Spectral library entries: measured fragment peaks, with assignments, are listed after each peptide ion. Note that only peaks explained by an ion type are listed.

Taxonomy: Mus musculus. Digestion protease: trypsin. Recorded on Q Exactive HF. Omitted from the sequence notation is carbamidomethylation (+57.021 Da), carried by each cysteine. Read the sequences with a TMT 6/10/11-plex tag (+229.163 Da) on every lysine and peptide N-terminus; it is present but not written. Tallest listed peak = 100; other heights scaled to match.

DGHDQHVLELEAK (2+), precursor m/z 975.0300
110.0718(10) = immonium H
230.1703(100) = intact tag
345.1971(18) = b1+
376.2760(36) = y1+
381.1514(4) = internal HDQ
402.2191(11) = b2+
447.3132(38) = y2+
460.2162(8) = b6++
509.7493(4) = b7++
511.2827(14) = a3+
539.2780(12) = b3+
576.3545(14) = y3+
630.8124(4) = b9++
654.3054(71) = b4+
689.4402(20) = y4+
754.3683(9) = a5+
782.3639(27) = b5+
800.4759(4) = y5-H2O+
818.4835(14) = y5+
891.4272(24) = a6+
901.4104(4) = b6-H2O+
919.4227(34) = b6+
931.5673(28) = y6+
990.4956(10) = a7+
1018.4919(18) = b7+
1030.6361(14) = y7+
1131.5751(8) = b8+
1167.6926(7) = y8+
1260.6176(11) = b9+
1278.7321(4) = y9-NH3+
1502.7533(4) = b11+
ID confidence: 0.99